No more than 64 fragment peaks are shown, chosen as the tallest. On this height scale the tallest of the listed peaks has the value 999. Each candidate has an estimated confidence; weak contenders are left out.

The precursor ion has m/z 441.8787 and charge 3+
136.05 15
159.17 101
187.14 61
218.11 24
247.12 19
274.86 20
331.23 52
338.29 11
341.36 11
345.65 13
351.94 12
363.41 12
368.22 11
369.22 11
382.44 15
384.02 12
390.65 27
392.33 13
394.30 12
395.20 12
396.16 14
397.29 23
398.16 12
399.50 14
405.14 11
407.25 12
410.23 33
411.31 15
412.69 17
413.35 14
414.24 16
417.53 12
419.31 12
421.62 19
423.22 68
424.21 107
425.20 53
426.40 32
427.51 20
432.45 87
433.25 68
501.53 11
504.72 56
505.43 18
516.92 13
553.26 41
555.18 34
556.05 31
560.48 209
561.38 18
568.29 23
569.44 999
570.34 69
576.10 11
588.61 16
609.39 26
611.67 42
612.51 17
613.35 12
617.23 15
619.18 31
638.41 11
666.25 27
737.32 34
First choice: SVEDLGFHYEK
Confidence: 0.90
Calculated monoisotopic mass: 1322.6143 Da
Share of listed intensity explained: 50%
Bonds covered: 3 of 10
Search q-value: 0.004
Neutral mass: 1322.614 Da
Ions assigned:
a2 159.17
b2 187.14
y6++ 390.65
y8++ 504.72
y9-H2O++ 560.48
y9++ 569.44

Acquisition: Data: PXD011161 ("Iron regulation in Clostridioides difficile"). Sample species: Clostridioides difficile 050-P50-2011. Protease used: trypsin. Instrument used: LTQ Orbitrap Elite. Fragmentation used: CID. Fragment m/z values are accurate only to about 0.5.